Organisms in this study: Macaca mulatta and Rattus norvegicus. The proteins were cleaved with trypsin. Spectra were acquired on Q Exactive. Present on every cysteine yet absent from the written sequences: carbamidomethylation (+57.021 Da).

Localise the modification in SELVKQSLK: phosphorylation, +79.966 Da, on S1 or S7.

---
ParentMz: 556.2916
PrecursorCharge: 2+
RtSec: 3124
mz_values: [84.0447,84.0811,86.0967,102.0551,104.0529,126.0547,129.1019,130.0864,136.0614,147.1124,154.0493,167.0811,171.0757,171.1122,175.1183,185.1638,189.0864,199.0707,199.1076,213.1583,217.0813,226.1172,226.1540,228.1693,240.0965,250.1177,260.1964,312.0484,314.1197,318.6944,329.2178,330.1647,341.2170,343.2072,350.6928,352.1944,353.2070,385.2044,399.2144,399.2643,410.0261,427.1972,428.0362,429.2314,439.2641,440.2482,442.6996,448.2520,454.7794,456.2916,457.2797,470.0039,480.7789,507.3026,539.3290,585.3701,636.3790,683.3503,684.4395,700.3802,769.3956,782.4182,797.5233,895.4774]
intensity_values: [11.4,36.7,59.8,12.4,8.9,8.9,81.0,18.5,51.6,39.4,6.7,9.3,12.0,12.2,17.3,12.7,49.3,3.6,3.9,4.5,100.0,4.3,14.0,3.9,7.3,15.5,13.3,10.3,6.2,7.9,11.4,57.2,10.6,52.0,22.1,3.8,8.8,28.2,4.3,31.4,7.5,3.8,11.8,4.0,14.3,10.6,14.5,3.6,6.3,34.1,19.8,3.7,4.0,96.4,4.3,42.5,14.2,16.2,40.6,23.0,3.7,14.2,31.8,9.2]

The site turns out to be S7: SELVKQS[Phospho]LK. What is seen for b2+ at 217.0813, b3+ at 330.1647 and y5+ at 683.3503 fits S7 and does not fit S1.

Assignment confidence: 0.99
Ion assignments: 147.1124 = y1+, 260.1964 = y2+, 427.1972 = y3+, 683.3503 = y5+, 782.4182 = y6+, 448.2520 = y7++, 217.0813 = b2+, 330.1647 = b3+, 429.2314 = b4+, 129.1019 = y1-H2O+, 130.0864 = y1-NH3+, 329.2178 = y3-H3PO4+, 457.2797 = y4-H3PO4+, 585.3701 = y5-H3PO4+, 684.4395 = y6-H3PO4+, 797.5233 = y7-H3PO4+, 399.2643 = y7-H3PO4++, 199.0707 = b2-H2O+, 189.0864 = a2+, 507.3026 = parent-H3PO4++, 185.1638 = int. LV-CO, 213.1583 = int. LV, 228.1693 = int. VK, 84.0447 = imm E-H2O, 84.0811 = imm K-NH3, 86.0967 = imm L/I, 102.0551 = imm E